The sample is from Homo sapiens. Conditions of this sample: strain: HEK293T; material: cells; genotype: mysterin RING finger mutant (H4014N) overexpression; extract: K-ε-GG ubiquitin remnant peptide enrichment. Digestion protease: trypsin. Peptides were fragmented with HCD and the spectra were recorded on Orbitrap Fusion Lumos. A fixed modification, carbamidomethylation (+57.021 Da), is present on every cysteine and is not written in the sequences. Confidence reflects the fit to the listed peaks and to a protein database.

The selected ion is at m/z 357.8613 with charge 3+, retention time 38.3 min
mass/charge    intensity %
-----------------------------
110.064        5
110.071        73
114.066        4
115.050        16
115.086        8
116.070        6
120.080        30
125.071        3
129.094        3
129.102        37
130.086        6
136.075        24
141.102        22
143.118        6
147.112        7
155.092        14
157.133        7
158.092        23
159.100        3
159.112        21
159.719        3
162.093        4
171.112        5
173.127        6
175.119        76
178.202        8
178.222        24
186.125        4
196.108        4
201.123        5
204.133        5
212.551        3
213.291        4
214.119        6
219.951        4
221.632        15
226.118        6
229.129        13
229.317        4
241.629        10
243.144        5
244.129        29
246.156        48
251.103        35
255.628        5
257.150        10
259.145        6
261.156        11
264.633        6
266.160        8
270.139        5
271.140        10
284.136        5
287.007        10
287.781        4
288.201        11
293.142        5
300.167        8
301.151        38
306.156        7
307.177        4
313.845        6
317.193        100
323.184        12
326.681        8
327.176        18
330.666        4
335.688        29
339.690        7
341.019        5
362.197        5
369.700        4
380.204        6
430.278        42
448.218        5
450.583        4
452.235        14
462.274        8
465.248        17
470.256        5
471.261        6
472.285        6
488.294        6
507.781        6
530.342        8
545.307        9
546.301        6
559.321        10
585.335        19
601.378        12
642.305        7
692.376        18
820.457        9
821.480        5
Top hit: HK(+114.04)FDLAAR
Confidence: 0.99
Chemical formula: C47H74N16O13
Monoisotopic mass: 1070.5621 Da
Bonds covered: 6 of 7
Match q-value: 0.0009
From protein: Probable E3 ubiquitin-protein ligase HERC1 (HERC1, Q15751)
Position in protein: 2880-2887
Species: Homo sapiens
Measured neutral mass: 1070.562 Da
Order not shown by the fragments: H1-K2
Annotated peaks:
* 110.07 = immonium H
* 120.08 = immonium F
* 158.09 = y1-NH3+
* 159.10 = y3++
* 175.12 = y1+
* 229.13 = y2-NH3+
* 246.16 = y2+
* 255.63 = b3-NH3++
* 300.17 = y3-NH3+
* 317.19 = y3+
* 362.20 = b2-H2O+
* 380.20 = b2+
* 430.28 = y4+
* 545.31 = y5+
* 642.31 = b4+
* 692.38 = y6+